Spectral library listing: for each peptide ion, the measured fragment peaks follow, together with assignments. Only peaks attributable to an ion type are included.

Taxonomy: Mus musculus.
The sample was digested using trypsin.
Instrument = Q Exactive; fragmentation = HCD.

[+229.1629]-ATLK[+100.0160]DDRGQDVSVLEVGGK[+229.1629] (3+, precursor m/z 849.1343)
230.1702 Th / 100 "whole tag"
273.2123 Th / 18 "a1"
301.2073 Th / 30 "b1"
376.2758 Th / 30 "y1"
402.2552 Th / 20 "b2"
433.2974 Th / 25 "y2"
457.2158 Th / 11 "internal DRGQ"
490.3187 Th / 82 "y3"
515.3393 Th / 15 "b3"
589.3870 Th / 55 "y4"
700.4188 Th / 8 "y5-H2O"
715.3585 Th / 34 "b10++"
715.8606 Th / 34 "b10++ M+1"
718.4294 Th / 28 "y5"
743.4509 Th / 10 "b4"
786.9500 Th / 21 "y13++"
799.4010 Th / 7 "b12-H2O++"
808.4100 Th / 11 "b12++"
808.9116 Th / 12 "b12++ M+1"
831.5133 Th / 23 "y6"
844.4609 Th / 34 "y14++"
857.9446 Th / 8 "b13++"
858.4789 Th / 38 "b5"
973.5044 Th / 14 "b6"
979.0100 Th / 13 "b15++"
1017.6172 Th / 13 "y8"
1116.6842 Th / 21 "y9"
Posterior probability: 0.90

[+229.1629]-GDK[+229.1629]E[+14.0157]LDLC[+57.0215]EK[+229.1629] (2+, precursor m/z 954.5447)
230.1707 Th / 100 "whole tag"
376.2765 Th / 43 "y1"
402.2195 Th / 38 "b2"
505.3191 Th / 8 "y2"
565.8265 Th / 8 "b6++"
665.3493 Th / 9 "y3"
753.9340 Th / 22 "y8++"
778.4346 Th / 37 "y4"
893.4539 Th / 9 "y5"
902.5346 Th / 5 "b4"
1015.6197 Th / 5 "b5"
1130.6479 Th / 53 "b6"
1149.6058 Th / 8 "y7"
Posterior probability: 0.90

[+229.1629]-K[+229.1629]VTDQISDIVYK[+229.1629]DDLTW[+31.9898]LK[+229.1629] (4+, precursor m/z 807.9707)
230.1704 Th / 52 "whole tag"
294.2183 Th / 5 "b1++"
343.7522 Th / 6 "b2++"
376.2761 Th / 31 "y1"
394.2763 Th / 5 "b3++"
451.7897 Th / 100 "b4++"
489.3607 Th / 10 "y2"
515.8193 Th / 35 "b5++"
572.3621 Th / 12 "b6++"
587.4290 Th / 5 "b1"
615.8758 Th / 5 "b7++"
664.3828 Th / 6 "b8-H2O++"
673.3900 Th / 51 "b8++"
690.4030 Th / 10 "y3-NH3"
707.4293 Th / 5 "y3"
729.9330 Th / 6 "b9++"
730.4348 Th / 6 "b9++ M+1"
770.1035 Th / 8 "b14+++"
779.4689 Th / 5 "b10++"
836.4686 Th / 5 "y9++"
902.5724 Th / 10 "b4"
921.5601 Th / 15 "y5"
1036.5895 Th / 5 "y6"
1043.5801 Th / 6 "y13++"
1151.6199 Th / 5 "y7"
1155.6418 Th / 4 "y15-NH3++"
Posterior probability: 0.90

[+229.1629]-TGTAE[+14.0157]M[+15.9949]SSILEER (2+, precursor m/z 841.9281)
112.0873 Th / 6 "imm(R-NH3)"
158.0926 Th / 13 "y1-NH3"
175.1192 Th / 55 "y1"
230.1704 Th / 67 "whole tag"
287.1356 Th / 8 "y2-NH3"
303.2230 Th / 17 "a1"
304.1618 Th / 62 "y2"
331.2181 Th / 18 "b1"
388.2394 Th / 10 "b2"
461.2924 Th / 11 "a3"
489.2873 Th / 19 "b3"
560.3245 Th / 27 "b4"
675.3879 Th / 13 "a5"
703.3829 Th / 32 "b5"
746.4050 Th / 10 "y6"
786.4199 Th / 9 "b6-CH4SO"
809.9280 Th / 100 "precursor-CH4SO++"
833.4363 Th / 10 "y7"
916.4717 Th / 11 "y8-CH4SO"
960.4827 Th / 15 "b8-CH4SO"
1073.5687 Th / 9 "b9-CH4SO"
1130.5713 Th / 7 "y10-CH4SO"
1186.6500 Th / 7 "b10-CH4SO"
1288.6401 Th / 9 "y12-CH4SO"
1315.7034 Th / 7 "b11-CH4SO"
Posterior probability: 0.90